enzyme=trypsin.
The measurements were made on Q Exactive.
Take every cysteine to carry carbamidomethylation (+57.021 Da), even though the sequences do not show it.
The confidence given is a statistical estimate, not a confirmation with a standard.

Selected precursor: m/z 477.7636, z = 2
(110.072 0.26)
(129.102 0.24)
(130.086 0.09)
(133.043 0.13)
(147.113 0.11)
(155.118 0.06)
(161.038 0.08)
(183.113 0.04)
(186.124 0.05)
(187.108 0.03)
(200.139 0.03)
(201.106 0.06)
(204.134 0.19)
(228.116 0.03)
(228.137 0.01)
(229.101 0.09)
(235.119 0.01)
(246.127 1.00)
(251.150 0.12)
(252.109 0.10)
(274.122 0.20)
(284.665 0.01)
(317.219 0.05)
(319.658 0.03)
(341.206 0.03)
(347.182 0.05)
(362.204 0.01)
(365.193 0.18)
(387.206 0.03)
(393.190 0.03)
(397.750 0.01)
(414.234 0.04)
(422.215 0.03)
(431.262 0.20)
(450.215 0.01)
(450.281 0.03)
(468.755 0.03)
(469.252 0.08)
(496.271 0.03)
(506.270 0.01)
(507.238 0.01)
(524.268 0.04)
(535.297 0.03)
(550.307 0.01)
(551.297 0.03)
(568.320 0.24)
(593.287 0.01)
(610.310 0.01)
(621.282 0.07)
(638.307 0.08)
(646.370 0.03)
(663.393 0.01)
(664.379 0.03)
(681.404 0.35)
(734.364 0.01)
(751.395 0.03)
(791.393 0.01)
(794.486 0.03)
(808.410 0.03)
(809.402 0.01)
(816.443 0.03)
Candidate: CILHNLGK
Estimated confidence: 0.99
Lower-ranked matches: n/a
Mods: only the fixed ones
Elemental formula: C41H71N13O11S
Intensity explained: 87%
Bond coverage: 7 of 7
Residues the ladder does not order: none
What each peak is:
| m/z | ion |
|---|---|
| 147.113 | y1 |
| 204.134 | y2 |
| 317.219 | y3 |
| 431.262 | y4 |
| 568.320 | y5 |
| 284.665 | y5(2+) |
| 681.404 | y6 |
| 341.206 | y6(2+) |
| 794.486 | y7 |
| 397.750 | y7(2+) |
| 274.122 | b2 |
| 387.206 | b3 |
| 524.268 | b4 |
| 638.307 | b5 |
| 319.658 | b5(2+) |
| 751.395 | b6 |
| 808.410 | b7 |
| 129.102 | y1-H2O |
| 130.086 | y1-NH3 |
| 186.124 | y2-H2O |
| 187.108 | y2-NH3 |
| 414.234 | y4-NH3 |
| 551.297 | y5-NH3 |
| 664.379 | y6-NH3 |
| 621.282 | b5-NH3 |
| 734.364 | b6-NH3 |
| 791.393 | b7-NH3 |
| 133.043 | a1 |
| 246.127 | a2 |
| 496.271 | a4 |
| 610.310 | a5 |
| 468.755 | prec-H2O(2+) |
| 469.252 | prec-NH3(2+) |
| 200.139 | int NL-CO |
| 228.137 | int NL |
| 251.150 | int LH |
| 252.109 | int HN |
| 365.193 | int LHN |
| 422.215 | int HNLG |
| 110.072 | immonium H |